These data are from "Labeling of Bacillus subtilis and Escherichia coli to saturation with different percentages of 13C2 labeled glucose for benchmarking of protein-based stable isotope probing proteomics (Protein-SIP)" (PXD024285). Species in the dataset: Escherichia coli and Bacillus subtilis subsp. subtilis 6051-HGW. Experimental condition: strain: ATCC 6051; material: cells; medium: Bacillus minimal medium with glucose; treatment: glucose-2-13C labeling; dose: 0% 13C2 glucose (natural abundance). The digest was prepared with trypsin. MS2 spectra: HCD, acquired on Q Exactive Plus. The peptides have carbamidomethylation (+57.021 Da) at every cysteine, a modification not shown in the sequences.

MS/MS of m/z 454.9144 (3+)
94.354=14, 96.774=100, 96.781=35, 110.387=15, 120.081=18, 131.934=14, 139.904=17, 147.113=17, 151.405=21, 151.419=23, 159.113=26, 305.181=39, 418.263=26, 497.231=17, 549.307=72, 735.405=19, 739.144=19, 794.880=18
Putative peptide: EQVASLSVMIASK
Est. probability: 90%
Not ruled out: none
Theoretical neutral mass: 1361.7225 Da
Error: -0.8 ppm
Intensity explained: 37%
Cleavages seen: 5 of 12
Residues the ladder does not order: E1-L6, S7-V8, A11-S12
Peak annotations:
y1	147.113
y3	305.181
y4	418.263
b5-H2O	497.231
y5	549.307
y7	735.405